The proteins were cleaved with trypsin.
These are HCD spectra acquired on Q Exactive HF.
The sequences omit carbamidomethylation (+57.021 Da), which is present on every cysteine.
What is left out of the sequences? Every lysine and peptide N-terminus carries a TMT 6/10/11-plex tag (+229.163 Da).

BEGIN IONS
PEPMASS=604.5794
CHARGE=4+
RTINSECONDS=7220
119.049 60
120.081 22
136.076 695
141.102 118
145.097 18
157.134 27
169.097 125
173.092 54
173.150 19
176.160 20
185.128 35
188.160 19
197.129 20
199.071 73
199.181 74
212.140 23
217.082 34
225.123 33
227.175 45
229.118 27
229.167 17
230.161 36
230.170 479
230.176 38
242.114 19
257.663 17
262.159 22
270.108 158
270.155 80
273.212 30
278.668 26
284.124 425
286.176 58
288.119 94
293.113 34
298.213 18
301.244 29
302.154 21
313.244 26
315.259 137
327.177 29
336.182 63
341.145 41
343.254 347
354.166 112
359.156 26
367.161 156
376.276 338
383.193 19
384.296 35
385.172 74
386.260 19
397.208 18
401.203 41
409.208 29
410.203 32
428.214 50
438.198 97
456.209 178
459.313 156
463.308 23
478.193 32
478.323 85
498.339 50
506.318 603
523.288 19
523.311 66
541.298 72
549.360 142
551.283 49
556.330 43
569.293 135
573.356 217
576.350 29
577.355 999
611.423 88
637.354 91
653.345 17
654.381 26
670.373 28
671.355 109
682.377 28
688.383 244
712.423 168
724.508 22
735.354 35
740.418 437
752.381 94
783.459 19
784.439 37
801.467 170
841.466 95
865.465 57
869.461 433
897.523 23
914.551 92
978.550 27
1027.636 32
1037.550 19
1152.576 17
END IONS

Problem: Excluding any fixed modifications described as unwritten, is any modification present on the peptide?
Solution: Yes, the peptide has oxidation on M16.

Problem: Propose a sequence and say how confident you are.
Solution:
1. LYAYEPADTALLLDNM[Oxidation]K [confident, 99%]

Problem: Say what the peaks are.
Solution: 136.076 (immonium Y), 141.102 (internal PA-CO), 145.097 (internal TA-CO), 157.134 (internal AL-CO), 169.097 (internal PA), 173.092 (internal TA), 185.128 (internal AL), 199.071 (internal DT-H2O), 199.181 (internal LL-CO), 217.082 (internal DT), 227.175 (internal LL), 229.118 (internal LD), 230.161 (y2-CH4SO^2), 230.170 (whole tag), 262.159 (y2^2), 270.108 (internal ADT-H2O), 284.124 (internal PAD), 286.176 (internal TAL), 288.119 (internal ADT), 293.113 (internal YE), 298.213 (internal ALL), 315.259 (a1), 343.254 (b1), 359.156 (internal ADTA), 376.276 (y1), 385.172 (internal PADT), 401.203 (internal DTAL), 456.209 (internal PADTA), 459.313 (y2-CH4SO), 478.323 (a2), 506.318 (b2), 523.311 (y2), 549.360 (a3), 569.293 (internal PADTAL), 573.356 (y3-CH4SO), 577.355 (b3), 637.354 (y3), 688.383 (y4-CH4SO), 712.423 (a4), 735.354 (y4-NH3), 740.418 (b4), 752.381 (y4), 801.467 (y5-CH4SO), 841.466 (a5), 865.465 (y5), 869.461 (b5), 914.551 (y6-CH4SO), 978.550 (y6), 1027.636 (y7-CH4SO), 1037.550 (b7), 1152.576 (b8)

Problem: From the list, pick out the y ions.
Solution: y1, y2, y3, y4, y5 and y6.

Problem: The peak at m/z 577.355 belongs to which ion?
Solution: m/z 577.355 is assigned as b3, that is, the first 3 residues (LYA), charge 1+.

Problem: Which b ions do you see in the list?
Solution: b1, b2, b3, b4, b5, b7 and b8.